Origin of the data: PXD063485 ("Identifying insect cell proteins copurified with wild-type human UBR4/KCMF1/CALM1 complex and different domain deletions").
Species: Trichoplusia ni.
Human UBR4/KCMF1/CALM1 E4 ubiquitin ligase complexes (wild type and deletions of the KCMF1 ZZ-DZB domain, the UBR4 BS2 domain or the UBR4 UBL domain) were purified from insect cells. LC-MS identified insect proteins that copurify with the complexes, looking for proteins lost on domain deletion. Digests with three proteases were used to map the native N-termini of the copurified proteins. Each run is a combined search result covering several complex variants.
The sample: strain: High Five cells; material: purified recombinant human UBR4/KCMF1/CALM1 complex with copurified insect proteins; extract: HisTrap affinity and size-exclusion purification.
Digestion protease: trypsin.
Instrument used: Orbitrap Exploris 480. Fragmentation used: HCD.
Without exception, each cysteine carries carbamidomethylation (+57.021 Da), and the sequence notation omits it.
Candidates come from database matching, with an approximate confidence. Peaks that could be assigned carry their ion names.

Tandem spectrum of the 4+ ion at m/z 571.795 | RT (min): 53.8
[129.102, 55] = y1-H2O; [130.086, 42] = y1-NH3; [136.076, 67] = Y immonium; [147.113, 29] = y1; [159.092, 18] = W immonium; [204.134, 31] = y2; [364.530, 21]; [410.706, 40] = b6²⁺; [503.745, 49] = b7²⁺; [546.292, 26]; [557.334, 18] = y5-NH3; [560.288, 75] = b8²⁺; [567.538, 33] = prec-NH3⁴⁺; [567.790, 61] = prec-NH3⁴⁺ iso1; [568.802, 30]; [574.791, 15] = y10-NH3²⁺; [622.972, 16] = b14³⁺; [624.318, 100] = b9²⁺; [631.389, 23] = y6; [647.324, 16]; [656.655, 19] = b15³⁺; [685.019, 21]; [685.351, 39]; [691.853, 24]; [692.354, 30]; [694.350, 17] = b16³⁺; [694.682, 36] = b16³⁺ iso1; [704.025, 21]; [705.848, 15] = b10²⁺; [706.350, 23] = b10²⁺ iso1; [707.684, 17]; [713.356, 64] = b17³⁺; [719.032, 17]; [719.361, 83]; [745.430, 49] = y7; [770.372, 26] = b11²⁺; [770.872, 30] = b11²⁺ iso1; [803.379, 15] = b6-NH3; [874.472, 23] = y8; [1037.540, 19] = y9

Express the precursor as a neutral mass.
Result 2283.151 Da; calc: (m/z − 1.00728) × 4.

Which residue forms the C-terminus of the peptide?
Residue: lysine (K).

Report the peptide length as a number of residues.
Number of residues: 18.

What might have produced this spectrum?
#1 SQRRYEWIQYENGRTLGK, probability 0.99

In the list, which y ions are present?
y1, y2, y6, y7, y8 and y9.

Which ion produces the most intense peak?
m/z 624.318 is labelled b9²⁺, which refers to the first 9 residues (SQRRYEWIQ), charge 2+.

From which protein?
Uncharacterized protein LOC113498483 isoform X1 (LOC113498483, A0A7E5W108), residues 363 to 380.